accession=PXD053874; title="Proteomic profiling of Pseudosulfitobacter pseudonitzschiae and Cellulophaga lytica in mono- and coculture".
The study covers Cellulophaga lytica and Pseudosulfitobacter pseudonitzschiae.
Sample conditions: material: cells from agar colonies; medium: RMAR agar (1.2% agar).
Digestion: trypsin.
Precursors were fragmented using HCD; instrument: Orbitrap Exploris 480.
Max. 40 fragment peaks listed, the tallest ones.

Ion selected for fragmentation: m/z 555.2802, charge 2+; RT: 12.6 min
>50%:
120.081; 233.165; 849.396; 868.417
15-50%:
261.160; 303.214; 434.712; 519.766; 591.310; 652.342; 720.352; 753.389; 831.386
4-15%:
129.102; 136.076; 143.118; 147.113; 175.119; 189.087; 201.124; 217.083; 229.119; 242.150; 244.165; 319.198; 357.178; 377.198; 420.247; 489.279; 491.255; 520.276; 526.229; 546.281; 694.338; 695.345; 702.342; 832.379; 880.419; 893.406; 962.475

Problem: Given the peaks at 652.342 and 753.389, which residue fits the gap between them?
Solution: The two peaks differ by 101.047; this matches threonine (T), residue mass 101.048.

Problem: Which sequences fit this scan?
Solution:
#1 AGIDTYADKR: 90%
#2 FIEEGNTTAK: 5%

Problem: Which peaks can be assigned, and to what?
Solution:
m/z 175.119: y1
m/z 303.214: y2
m/z 489.279: y4
m/z 652.342: y5
m/z 753.389: y6
m/z 377.198: y6²⁺
m/z 868.417: y7
m/z 434.712: y7²⁺
m/z 491.255: y8²⁺
m/z 519.766: y9²⁺
m/z 242.150: b3
m/z 357.178: b4
m/z 546.281: parent-H2O²⁺
m/z 136.076: imm Y

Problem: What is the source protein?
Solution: TonB-dependent receptor plug (Celly_1371, F0RHT4, Cellulophaga lytica), residues 521 to 530.

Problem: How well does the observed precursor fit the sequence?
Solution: The expected m/z is 555.2829, making the error -4.9 ppm.